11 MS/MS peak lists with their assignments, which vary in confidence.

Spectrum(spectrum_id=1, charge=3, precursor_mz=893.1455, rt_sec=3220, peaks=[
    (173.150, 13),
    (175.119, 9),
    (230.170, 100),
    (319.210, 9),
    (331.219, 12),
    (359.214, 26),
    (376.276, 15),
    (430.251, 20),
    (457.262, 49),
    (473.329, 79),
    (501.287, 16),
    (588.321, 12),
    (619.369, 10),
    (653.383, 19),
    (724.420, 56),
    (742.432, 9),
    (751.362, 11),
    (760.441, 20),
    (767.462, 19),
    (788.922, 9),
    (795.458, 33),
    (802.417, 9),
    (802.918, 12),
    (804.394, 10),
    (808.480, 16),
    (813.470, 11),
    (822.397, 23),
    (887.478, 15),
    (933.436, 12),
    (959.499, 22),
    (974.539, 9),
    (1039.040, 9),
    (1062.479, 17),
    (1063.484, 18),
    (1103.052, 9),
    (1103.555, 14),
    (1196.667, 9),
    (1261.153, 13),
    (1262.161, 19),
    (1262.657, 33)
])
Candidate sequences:
* [TMT6plex]-EAASSEEEPSK[TMT6plex]VVDSAEPK[TMT6plex] isolated at M+1 (99%)
Molecular formula: C106[13C]12H193N24[15N]3O42; Calculated mass: 2675.4110 Da
Ions assigned: y(1) +K[TMT6plex] = 376.28; y(2) +P = 473.33; y(5) +SAE = 760.44; y(7) +VD = 974.54; b(1) +[TMT6plex]-E = 359.21; b(2) +A = 430.25; b(3) +A = 501.29; b(4) +S = 588.32; b(6) +SE = 804.39; b(7) +E = 933.44; b(8) +E = 1062.48; b(11)++ +PSK[TMT6plex] = 802.42; y(5)-H2O = 742.43; a(1) = 331.22; intact tag = 230.17; b(11)++ M+1 = 802.92; b(8) M+1 = 1063.48

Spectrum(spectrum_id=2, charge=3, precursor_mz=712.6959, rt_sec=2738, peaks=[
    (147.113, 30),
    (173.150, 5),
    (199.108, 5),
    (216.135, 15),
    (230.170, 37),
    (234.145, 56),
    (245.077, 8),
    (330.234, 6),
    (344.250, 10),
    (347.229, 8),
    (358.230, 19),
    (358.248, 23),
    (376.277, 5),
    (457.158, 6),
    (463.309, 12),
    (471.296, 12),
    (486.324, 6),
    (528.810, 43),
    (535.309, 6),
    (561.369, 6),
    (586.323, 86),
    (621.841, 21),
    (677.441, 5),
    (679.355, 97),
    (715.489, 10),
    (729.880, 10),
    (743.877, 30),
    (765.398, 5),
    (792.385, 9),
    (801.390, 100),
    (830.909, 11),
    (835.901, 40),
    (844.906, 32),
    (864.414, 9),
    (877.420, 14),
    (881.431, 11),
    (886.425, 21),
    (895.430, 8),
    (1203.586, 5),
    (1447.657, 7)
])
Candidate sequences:
* QK[TMT6plex]PEDDADEDSTLSK[TMT6plex] (65%)
Ions assigned: y(1) +K[TMT6plex] = 376.28; y(2) +S = 463.31; y(4) +TL = 677.44; b(2) +QK[TMT6plex] = 486.32; intact tag = 230.17

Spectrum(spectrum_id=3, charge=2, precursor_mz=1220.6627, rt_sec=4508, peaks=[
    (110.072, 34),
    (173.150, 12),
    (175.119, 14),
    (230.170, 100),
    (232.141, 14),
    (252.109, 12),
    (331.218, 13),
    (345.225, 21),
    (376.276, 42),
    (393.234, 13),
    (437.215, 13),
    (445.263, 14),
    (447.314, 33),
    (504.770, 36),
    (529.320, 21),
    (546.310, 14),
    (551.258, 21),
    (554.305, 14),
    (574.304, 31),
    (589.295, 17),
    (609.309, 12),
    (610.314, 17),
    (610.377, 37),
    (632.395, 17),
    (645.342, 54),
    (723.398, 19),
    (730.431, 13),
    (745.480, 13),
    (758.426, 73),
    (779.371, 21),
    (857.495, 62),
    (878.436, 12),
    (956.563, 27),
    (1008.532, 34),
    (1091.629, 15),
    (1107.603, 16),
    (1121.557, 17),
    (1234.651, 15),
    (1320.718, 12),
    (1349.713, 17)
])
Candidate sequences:
* [TMT6plex]-TNEALVVYDNPEAAIYAK[TMT6plex] isolated at M+1 (99%)
Molecular formula: C105[13C]8H177N23[15N]2O34; Calculated mass: 2438.3099 Da
Ions assigned: y(1) +K[TMT6plex] = 376.28; y(2) +A = 447.31; y(3) +Y = 610.38; y(8) = 1091.63; b(1) +[TMT6plex]-T = 331.22; b(2) +N = 445.26; b(3) +E = 574.30; b(4) +A = 645.34; b(5) +L = 758.43; b(6) +V = 857.50; b(7) +V = 956.56; b(9) +YD = 1234.65; a(3) = 546.31; a(5) = 730.43; intact tag = 230.17

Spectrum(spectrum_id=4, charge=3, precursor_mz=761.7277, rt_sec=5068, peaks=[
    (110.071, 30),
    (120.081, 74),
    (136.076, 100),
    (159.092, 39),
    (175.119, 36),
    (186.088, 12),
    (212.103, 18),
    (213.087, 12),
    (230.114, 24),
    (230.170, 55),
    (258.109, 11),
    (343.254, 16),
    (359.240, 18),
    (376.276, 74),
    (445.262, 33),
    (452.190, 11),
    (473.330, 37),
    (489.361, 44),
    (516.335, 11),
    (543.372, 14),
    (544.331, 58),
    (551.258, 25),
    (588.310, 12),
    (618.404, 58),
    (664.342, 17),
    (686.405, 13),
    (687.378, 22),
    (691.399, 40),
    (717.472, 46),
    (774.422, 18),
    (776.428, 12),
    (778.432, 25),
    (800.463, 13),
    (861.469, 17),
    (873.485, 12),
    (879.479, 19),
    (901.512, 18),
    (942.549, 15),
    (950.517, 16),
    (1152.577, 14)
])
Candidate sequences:
* EHANVIQEAVYQTIVNDAIR (90%)
Molecular formula: C99H159N29O33; Calculated mass: 2282.1655 Da
Ions assigned: y(1) +R = 175.12; y(3) +AI = 359.24; y(5) +ND = 588.31; y(6) +V = 687.38; y(7) +I = 800.46; y(8) +T = 901.51; b(4) = 452.19; b(5) +V = 551.26; b(6) +I = 664.34; immonium H = 110.07; immonium Y = 136.08

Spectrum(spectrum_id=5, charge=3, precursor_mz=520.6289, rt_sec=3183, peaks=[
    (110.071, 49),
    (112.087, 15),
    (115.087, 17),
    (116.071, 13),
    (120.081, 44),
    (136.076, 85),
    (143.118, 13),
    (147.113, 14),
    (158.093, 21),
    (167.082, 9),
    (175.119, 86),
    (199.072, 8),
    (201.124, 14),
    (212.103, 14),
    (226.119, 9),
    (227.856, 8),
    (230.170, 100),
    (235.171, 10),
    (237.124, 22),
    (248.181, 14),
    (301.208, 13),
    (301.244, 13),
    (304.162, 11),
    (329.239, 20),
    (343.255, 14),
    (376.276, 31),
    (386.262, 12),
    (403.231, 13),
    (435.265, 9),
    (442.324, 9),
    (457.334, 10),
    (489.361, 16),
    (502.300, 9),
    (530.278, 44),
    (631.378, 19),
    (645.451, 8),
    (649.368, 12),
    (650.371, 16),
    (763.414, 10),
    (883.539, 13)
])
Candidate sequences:
* VK[TMT6plex]NEPNFVVER (99%)
Molecular formula: C67[13C]4H115N18[15N]O20; Calculated mass: 1558.8670 Da
Ions assigned: y(1) +R = 175.12; y(2) +E = 304.16; y(3) +V = 403.23; y(4) +V = 502.30; y(5) +F = 649.37; y(6) +N = 763.41; b(2) +VK[TMT6plex] = 457.33; y(1)-NH3 = 158.09; immonium R-NH3 = 112.09; immonium F = 120.08; intact tag = 230.17

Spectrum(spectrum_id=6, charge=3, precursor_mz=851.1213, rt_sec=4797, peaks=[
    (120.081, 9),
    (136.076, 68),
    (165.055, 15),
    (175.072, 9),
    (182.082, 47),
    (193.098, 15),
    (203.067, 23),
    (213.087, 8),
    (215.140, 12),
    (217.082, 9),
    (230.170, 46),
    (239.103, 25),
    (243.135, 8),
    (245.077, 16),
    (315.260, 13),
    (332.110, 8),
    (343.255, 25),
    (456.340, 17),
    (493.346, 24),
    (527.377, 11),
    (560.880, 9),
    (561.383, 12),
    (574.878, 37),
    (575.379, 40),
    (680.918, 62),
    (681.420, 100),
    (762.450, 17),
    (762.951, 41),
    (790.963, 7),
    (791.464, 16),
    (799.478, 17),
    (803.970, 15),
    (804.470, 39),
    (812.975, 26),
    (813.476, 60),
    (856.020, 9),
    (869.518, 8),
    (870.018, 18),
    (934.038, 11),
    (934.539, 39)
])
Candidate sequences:
* [TMT6plex]-ILATK[TMT6plex]YPDYTIEISDEGY isolated at M+2 (99%)
Molecular formula: C112[13C]8H183N21[15N]2O37; Calculated mass: 2548.3354 Da
Ions assigned: y(1) +Y = 182.08; y(2) +G = 239.10; b(1) +[TMT6plex]-I = 343.26; b(2) +L = 456.34; b(3) +A = 527.38; b(5)++ +TK[TMT6plex] = 493.35; b(6)++ +Y = 574.88; b(8)++ +PD = 680.92; b(9)++ +Y = 762.45; b(10)++ +T = 812.98; b(11)++ +I = 869.52; b(12)++ +E = 934.04; b(10)-H2O++ = 803.97; a(1) = 315.26; internal-SD-CO = 175.07; internal-SD = 203.07; internal-PD = 213.09; internal-TI = 215.14; internal-DE-CO = 217.08; internal-IE = 243.14; internal-DE = 245.08; internal-SDE = 332.11; immonium Y = 136.08; intact tag = 230.17; b(6)++ M+1 = 575.38; b(8)++ M+1 = 681.42; b(9)++ M+1 = 762.95; b(10)-H2O++ M+1 = 804.47; b(10)++ M+1 = 813.48; b(11)++ M+1 = 870.02; b(12)++ M+1 = 934.54

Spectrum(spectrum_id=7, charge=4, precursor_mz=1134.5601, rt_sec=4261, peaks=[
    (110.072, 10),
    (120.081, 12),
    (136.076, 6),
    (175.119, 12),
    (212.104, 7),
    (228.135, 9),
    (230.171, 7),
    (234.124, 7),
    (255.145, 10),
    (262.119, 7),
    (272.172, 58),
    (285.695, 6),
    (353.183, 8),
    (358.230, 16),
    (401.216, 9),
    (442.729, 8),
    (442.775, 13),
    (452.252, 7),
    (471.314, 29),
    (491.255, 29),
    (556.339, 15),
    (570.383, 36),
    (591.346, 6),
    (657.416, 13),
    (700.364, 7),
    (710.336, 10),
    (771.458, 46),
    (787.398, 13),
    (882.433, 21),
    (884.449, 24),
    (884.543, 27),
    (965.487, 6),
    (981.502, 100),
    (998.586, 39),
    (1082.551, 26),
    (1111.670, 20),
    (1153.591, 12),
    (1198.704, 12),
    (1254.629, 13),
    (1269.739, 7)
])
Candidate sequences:
* [TMT6plex]-QIVSNLNLSATNSYNDQLM[Oxidation]HSSQVNFQTATPPSAVEEPR isolated at M+2 (75%)
* [TMT6plex]-QIVSNLNLSATNSYNDQLMH[Oxidation]SSQVNFQTATPPSAVEEPR isolated at M+2 (15%)
Too few site-determining ions to place the modification firmly.
Ions assigned (first sequence): y(1) +R = 175.12; y(2) +P = 272.17; y(3) +E = 401.22; y(6) +AVE = 700.36; y(7) +S = 787.40; y(8) +P = 884.45; y(8)++ = 442.73; y(9) +P = 981.50; y(9)++ = 491.26; y(10) +T = 1082.55; y(11) +A = 1153.59; y(12) +T = 1254.63; b(1) +[TMT6plex]-Q = 358.23; b(2) +I = 471.31; b(3) +V = 570.38; b(4) +S = 657.42; b(5) +N = 771.46; b(6) +L = 884.54; b(7) +N = 998.59; b(8) +L = 1111.67; b(9) +S = 1198.70; b(10) +A = 1269.74; y(2)-NH3 = 255.15; internal-NL = 228.14; internal-NF-CO = 234.12; internal-NF = 262.12; internal-PPSA = 353.18; internal-PPSAV = 452.25; immonium H = 110.07; immonium F = 120.08; immonium Y = 136.08; intact tag = 230.17

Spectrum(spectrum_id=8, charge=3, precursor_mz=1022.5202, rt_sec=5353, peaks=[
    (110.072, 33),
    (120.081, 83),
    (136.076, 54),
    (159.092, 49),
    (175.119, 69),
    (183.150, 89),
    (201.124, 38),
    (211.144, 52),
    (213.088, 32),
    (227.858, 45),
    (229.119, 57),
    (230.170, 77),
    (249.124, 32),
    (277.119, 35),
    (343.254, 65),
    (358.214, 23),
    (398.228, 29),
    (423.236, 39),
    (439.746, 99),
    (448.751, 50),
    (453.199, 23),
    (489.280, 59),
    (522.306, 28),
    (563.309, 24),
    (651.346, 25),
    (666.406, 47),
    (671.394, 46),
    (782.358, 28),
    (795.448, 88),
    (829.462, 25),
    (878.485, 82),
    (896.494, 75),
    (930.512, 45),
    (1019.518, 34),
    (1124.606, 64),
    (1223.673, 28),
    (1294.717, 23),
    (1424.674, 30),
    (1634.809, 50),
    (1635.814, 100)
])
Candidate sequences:
* [TMT6plex]-LPPEETVEVAAPIFEEGM[Oxidation]EVEVFTR isolated at M+2 (85%)
Molecular formula: C135[13C]4H216N29[15N]O45S; Calculated mass: 3062.5361 Da
Ions assigned: y(1) +R = 175.12; y(3) +FT = 423.24; y(4) +V = 522.31; y(5) +E = 651.35; b(1) +[TMT6plex]-L = 343.25; b(4) +PPE = 666.41; b(5) +E = 795.45; b(6) +T = 896.49; b(8) +VE = 1124.61; b(9) +V = 1223.67; b(10) +A = 1294.72; y(9)-CH4SO = 1019.52; y(12)-CH4SO = 1424.67; y(14)-CH4SO = 1634.81; b(6)-H2O = 878.49; internal-PIF = 358.21; internal-PPEE = 453.20; immonium F = 120.08; intact tag = 230.17; y(14)-CH4SO M+1 = 1635.81

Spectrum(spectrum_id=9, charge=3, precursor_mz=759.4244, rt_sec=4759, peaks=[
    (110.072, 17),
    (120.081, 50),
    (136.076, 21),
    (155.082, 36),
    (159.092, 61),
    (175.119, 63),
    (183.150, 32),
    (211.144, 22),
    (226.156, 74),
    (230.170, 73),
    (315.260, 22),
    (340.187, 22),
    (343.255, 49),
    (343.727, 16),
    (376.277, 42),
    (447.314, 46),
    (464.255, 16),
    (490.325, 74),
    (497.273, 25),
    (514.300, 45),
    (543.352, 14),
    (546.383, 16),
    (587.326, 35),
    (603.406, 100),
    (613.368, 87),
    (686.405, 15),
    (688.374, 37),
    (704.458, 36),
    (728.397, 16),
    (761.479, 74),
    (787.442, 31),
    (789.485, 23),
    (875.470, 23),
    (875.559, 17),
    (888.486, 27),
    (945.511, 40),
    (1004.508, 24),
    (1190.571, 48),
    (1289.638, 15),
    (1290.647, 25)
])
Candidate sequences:
* [TMT6plex]-ELDTVTGPLETTWGVAK[TMT6plex] isolated at M+1 (98%)
Molecular formula: C97[13C]8H169N21[15N]2O32; Calculated mass: 2274.2513 Da
Ions assigned: y(1) +K[TMT6plex] = 376.28; y(2) +A = 447.31; y(3) +V = 546.38; y(4) +G = 603.41; y(5) +W = 789.49; b(3) +[TMT6plex]-ELD = 587.33; b(4) +T = 688.37; b(5) +V = 787.44; b(6) +T = 888.49; b(7) +G = 945.51; internal-PLE = 340.19; immonium W = 159.09; intact tag = 230.17

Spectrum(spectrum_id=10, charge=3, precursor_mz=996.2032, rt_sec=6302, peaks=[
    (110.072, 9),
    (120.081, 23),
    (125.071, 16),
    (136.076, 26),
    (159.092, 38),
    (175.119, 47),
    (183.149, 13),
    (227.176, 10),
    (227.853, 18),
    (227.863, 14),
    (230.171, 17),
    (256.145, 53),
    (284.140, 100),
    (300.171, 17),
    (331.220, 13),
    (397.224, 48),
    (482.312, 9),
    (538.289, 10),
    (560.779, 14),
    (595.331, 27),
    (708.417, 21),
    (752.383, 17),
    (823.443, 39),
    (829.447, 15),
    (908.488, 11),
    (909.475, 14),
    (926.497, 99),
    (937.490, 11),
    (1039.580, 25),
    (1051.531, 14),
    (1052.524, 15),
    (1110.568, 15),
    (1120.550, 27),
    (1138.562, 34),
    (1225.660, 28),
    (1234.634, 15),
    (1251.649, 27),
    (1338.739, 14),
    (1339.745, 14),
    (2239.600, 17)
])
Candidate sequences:
* [TMT6plex]-TYTIDNNSIPWILWLPPLTEVDR isolated at M+1 (99%)
Molecular formula: C137[13C]4H214N31[15N]O39; Calculated mass: 2984.5850 Da
Ions assigned: y(1) +R = 175.12; y(7) = 829.45; y(8) +P = 926.50; y(9) +L = 1039.58; y(10) +W = 1225.66; y(11) +L = 1338.74; b(1) +[TMT6plex]-T = 331.22; b(3) +YT = 595.33; b(4) +I = 708.42; b(5) +D = 823.44; b(6) +N = 937.49; b(7) +N = 1051.53; b(8) +S = 1138.56; b(9) +I = 1251.65; y(8)-H2O = 908.49; y(8)-NH3 = 909.48; b(8)-H2O = 1120.55; b(9)-NH3 = 1234.63; a(8) = 1110.57; internal-IL = 227.18; internal-PW-CO = 256.15; internal-PW = 284.14; internal-WI = 300.17; internal-IPW = 397.22; internal-PPLTE = 538.29; immonium Y = 136.08; immonium W = 159.09; intact tag = 230.17; y(11) M+1 = 1339.75

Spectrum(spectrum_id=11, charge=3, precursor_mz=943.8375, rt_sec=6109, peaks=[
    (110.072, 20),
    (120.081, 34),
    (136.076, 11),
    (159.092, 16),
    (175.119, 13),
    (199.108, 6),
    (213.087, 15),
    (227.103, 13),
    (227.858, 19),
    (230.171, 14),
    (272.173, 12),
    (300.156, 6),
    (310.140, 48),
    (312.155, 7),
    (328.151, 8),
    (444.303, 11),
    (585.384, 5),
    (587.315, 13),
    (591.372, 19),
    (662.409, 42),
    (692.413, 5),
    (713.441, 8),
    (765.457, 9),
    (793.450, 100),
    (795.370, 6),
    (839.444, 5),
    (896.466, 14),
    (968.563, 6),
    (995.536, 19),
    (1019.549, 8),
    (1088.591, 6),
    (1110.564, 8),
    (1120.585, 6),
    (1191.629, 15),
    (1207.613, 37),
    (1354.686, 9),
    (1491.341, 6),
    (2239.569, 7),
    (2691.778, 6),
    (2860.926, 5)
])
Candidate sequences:
* [TMT6plex]-TLFAMPETAIGLFPDVGGSYFLPR isolated at M+1 (99%)
Molecular formula: C131[13C]4H203N28[15N]O35S; Calculated mass: 2827.4822 Da
Ions assigned: y(1) +R = 175.12; y(2) +P = 272.17; y(7) = 839.44; y(8) +G = 896.47; y(9) +V = 995.54; y(10) +D = 1110.56; y(11) +P = 1207.61; y(12) +F = 1354.69; b(2) +[TMT6plex]-TL = 444.30; b(3) +F = 591.37; b(4) +A = 662.41; b(5) +M = 793.45; b(7) +PE = 1019.55; b(8) +T = 1120.59; b(9) +A = 1191.63; a(5) = 765.46; internal-PE-CO = 199.11; internal-PD = 213.09; internal-PE = 227.10; internal-PET-H2O = 310.14; internal-PDV = 312.16; internal-PET = 328.15; immonium F = 120.08; immonium Y = 136.08; intact tag = 230.17

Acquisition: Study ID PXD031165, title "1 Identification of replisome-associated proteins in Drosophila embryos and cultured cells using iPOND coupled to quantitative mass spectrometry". Taxon: Drosophila melanogaster. EdU pulse (about 10 min) or thymidine chase (30 min), formaldehyde fixation, click biotinylation, streptavidin capture; trypsin digestion, TMT10plex labelling, MudPIT LC-MS/MS on Exploris 480 (embryos) or Q Exactive HF (S2 cells), Proteome Discoverer search results. Experimental condition: extract: iPOND streptavidin pull-down of EdU-labelled nascent chromatin; multiplexed conditions: EdU pulse and thymidine chase replicates. Protease: trypsin. Fragmentation was done with HCD.